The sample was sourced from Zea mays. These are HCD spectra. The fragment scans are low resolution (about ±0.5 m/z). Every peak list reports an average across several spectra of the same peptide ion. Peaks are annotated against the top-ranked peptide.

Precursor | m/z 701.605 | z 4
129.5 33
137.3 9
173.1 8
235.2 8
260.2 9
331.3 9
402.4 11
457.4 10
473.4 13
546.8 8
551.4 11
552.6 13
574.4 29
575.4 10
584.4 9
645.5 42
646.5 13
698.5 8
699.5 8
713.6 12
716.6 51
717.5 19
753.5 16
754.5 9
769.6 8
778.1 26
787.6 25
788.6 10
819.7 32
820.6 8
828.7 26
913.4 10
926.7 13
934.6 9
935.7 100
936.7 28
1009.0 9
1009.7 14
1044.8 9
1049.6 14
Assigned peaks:
260.2  y2+ +LK
331.3  y3+ +A
402.4  y4+ +A
473.4  y5+ +A
574.4  y6+ +T
645.5  y7+ +A
716.6  y8+ +A
787.6  y9+ +A
934.6  y10+ +F
1049.6  y11+ +D
137.3  b3++ +SGK
584.4  b11++
713.6  b13++ +EE
828.7  b15++ +ET
935.7  b17++ +VD
1009.0  b18++ +F
1044.8  b19++ +A
698.5  y8-H2O+
699.5  y8-NH3+
926.7  b17-H2O++
778.1  b14++ or b22+++
575.4  y6+ isotope
646.5  y7+ isotope
717.5  y8+ isotope
788.6  y9+ isotope
Best hit: SGKPTEENKPVEEETVDFAAATAAALK
Match probability: 99%
Other possibilities: none in contention
Formula: C121H195N31O45
Monoisotopic mass: 2802.3923 Da
Intensity explained: 69%